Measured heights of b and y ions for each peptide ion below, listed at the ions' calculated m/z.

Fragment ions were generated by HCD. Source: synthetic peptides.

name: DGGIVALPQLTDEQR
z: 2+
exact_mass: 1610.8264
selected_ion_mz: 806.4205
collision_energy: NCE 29
mass_to_charge: [173.056, 175.119, 230.077, 303.178, 343.161, 432.220, 442.230, 493.749, 513.267, 547.247, 550.291, 626.351, 635.344, 648.295, 723.404, 761.379, 889.437, 986.490, 1099.574, 1170.611, 1269.680]
RelativeIntensity: [9, 12, 128, 33, 213, 46, 87, 92, 205, 19, 29, 57, 6, 36, 2, 28, 19, 999, 171, 242, 116]
annotation: ["b2", "y1", "b3", "y2", "b4", "y3", "b5", "y8^2", "b6", "y4", "y9^2", "b7", "y11^2", "y5", "b8", "y6", "y7", "y8", "y9", "y10", "y11"]

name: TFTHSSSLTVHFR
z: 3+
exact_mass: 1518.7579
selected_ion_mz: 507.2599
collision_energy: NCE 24
mass_to_charge: [175.119, 230.127, 249.123, 279.661, 322.187, 330.185, 350.171, 374.667, 386.727, 430.243, 431.209, 459.246, 473.759, 481.733, 487.230, 517.275, 531.267, 558.315, 574.262, 585.804, 599.796, 636.328, 659.362, 661.294, 673.330, 709.862, 748.326, 772.446, 859.478, 861.410, 946.510, 962.458, 1033.542, 1061.526]
RelativeIntensity: [33, 181, 239, 132, 137, 175, 52, 18, 45, 31, 25, 529, 56, 82, 50, 303, 13, 306, 30, 490, 63, 999, 320, 13, 10, 64, 105, 32, 19, 82, 34, 82, 99, 23]
annotation: ["y1", "y3^2", "b2", "y4^2", "y2", "y5^2", "b3", "b7^2", "y6^2", "y7^2", "b8^2", "y3", "y8^2", "b9^2", "b4", "y9^2", "b10^2", "y4", "b5", "y10^2", "b11^2", "y11^2", "y5", "b6", "b12^2", "y12^2", "b7", "y6", "y7", "b8", "y8", "b9", "y9", "b10"]

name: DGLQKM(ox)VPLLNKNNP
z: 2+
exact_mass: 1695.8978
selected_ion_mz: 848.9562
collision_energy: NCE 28
mass_to_charge: [116.071, 230.114, 286.140, 344.156, 414.198, 472.251, 542.293, 586.294, 613.334, 642.361, 677.382, 689.329, 699.378, 706.390, 734.403, 762.932, 788.397, 791.424, 791.443, 885.450, 909.515, 998.534, 1008.584, 1111.618, 1155.619, 1225.661, 1283.714, 1353.756]
RelativeIntensity: [24, 20, 68, 50, 42, 79, 19, 110, 27, 23, 25, 61, 31, 27, 223, 30, 331, 999, 999, 29, 290, 66, 42, 94, 54, 40, 36, 30]
annotation: ["y1", "y2", "b3", "y3", "b4", "y4", "b5", "y5", "b11^2", "y11^2", "b12^2", "b6", "y6", "y12^2", "b13^2", "y13^2", "b7", "b14^2", "y14^2", "b8", "y8", "b9", "y9", "b10", "y10", "b11", "y11", "b12"]

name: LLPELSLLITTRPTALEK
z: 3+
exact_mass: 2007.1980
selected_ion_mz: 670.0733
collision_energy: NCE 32
mass_to_charge: [147.113, 227.175, 276.155, 389.239, 453.271, 508.790, 565.332, 621.874, 653.387, 658.377, 678.417, 721.932, 778.475, 842.996, 891.522, 915.526, 1016.573, 1129.658, 1242.742, 1355.826, 1442.858]
RelativeIntensity: [195, 348, 90, 35, 27, 61, 125, 192, 139, 119, 198, 641, 999, 572, 899, 91, 325, 313, 162, 60, 74]
annotation: ["y1", "b2", "y2", "y3", "b4", "y9^2", "y10^2", "y11^2", "b6", "y6", "y12^2", "y13^2", "y14^2", "y15^2", "y16^2", "y8", "y9", "y10", "y11", "y12", "y13"]

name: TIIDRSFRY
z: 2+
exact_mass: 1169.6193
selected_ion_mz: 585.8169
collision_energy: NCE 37
mass_to_charge: [182.081, 215.139, 338.182, 364.696, 422.209, 443.250, 478.751, 485.251, 495.280, 535.293, 572.283, 599.351, 686.383, 728.384, 833.452, 956.495]
RelativeIntensity: [622, 704, 88, 999, 79, 39, 114, 99, 256, 50, 302, 97, 139, 45, 193, 45]
annotation: ["y1", "b2", "y2", "y5^2", "y6^2", "b4", "y7^2", "y3", "b8^2", "y8^2", "y4", "b5", "b6", "y5", "b7", "y7"]

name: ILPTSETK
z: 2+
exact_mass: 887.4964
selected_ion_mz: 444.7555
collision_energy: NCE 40
mass_to_charge: [147.113, 227.175, 248.160, 331.671, 377.203, 464.235, 565.283, 662.336, 775.420]
RelativeIntensity: [303, 216, 999, 302, 138, 666, 881, 885, 13]
annotation: ["y1", "b2", "y2", "y6^2", "y3", "y4", "y5", "y6", "y7"]

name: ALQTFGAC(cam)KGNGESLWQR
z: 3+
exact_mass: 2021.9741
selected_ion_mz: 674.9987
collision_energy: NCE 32
mass_to_charge: [175.119, 185.128, 245.132, 303.178, 313.187, 414.235, 489.257, 561.303, 587.802, 602.341, 667.812, 667.817, 689.362, 689.373, 703.336, 731.846, 805.381, 818.416, 855.904, 875.437, 919.934, 989.480, 1046.501, 1174.596, 1334.616, 1334.627]
RelativeIntensity: [586, 551, 113, 224, 264, 135, 538, 101, 246, 162, 280, 280, 615, 615, 278, 986, 790, 221, 894, 580, 170, 270, 999, 207, 116, 116]
annotation: ["y1", "b2", "y3^2", "y2", "b3", "b4", "y3", "b5", "y10^2", "y4", "b13^2", "y11^2", "b7", "y5", "y12^2", "y13^2", "y14^2", "y6", "y15^2", "y7", "y16^2", "y8", "y9", "y10", "b13", "y11"]

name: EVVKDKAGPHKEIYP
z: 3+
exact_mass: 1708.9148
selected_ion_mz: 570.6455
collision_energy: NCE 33
mass_to_charge: [116.071, 229.118, 279.134, 571.309, 595.338, 659.859, 691.875, 716.401, 741.409, 797.933]
RelativeIntensity: [999, 161, 158, 311, 44, 101, 45, 241, 121, 393]
annotation: ["y1", "b2", "y2", "b5", "b11^2", "b12^2", "y12^2", "b13^2", "y13^2", "b14^2"]

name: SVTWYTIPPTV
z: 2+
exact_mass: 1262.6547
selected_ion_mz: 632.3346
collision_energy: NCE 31
mass_to_charge: [118.086, 187.108, 288.155, 316.187, 413.239, 474.235, 637.298]
RelativeIntensity: [108, 377, 115, 82, 999, 43, 31]
annotation: ["y1", "b2", "b3", "y3", "y4", "b4", "b5"]

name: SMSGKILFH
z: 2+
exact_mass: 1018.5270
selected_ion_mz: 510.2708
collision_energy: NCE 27
mass_to_charge: [156.077, 219.080, 303.145, 306.112, 401.235, 416.229, 466.755, 491.228, 529.313, 604.312, 657.408, 714.430, 717.396, 801.462, 864.465]
RelativeIntensity: [999, 86, 71, 22, 148, 47, 45, 22, 37, 32, 17, 66, 33, 328, 128]
annotation: ["y1", "b2", "y2", "b3", "y7^2", "y3", "y8^2", "b5", "y4", "b6", "y5", "y6", "b7", "y7", "b8"]

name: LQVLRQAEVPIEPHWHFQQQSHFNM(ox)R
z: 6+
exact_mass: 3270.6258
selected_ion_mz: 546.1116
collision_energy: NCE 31
mass_to_charge: [175.119, 242.150, 292.136, 360.666, 369.735, 404.182, 405.253, 436.197, 468.211, 469.775, 492.558, 519.309, 532.241, 554.585, 567.835, 583.266, 596.270, 600.271, 632.622, 645.351, 669.804, 675.636, 720.325, 738.333, 745.682, 807.357, 831.373, 899.903, 938.542, 948.429, 1012.950, 1037.610]
RelativeIntensity: [105, 617, 20, 89, 30, 34, 38, 146, 30, 189, 67, 107, 42, 98, 26, 201, 70, 281, 999, 36, 167, 98, 116, 262, 811, 90, 213, 41, 187, 292, 51, 120]
annotation: ["y1", "b2", "y4^2", "y5^2", "b6^2", "y6^2", "b7^2", "y3", "y7^2", "b8^2", "y11^3", "b9^2", "y8^2", "y12^3", "b10^2", "y4", "y9^2", "y13^3", "y14^3", "b16^3", "y10^2", "y15^3", "y5", "y11^2", "y17^3", "y6", "y12^2", "y13^2", "b8", "y14^2", "y15^2", "b9"]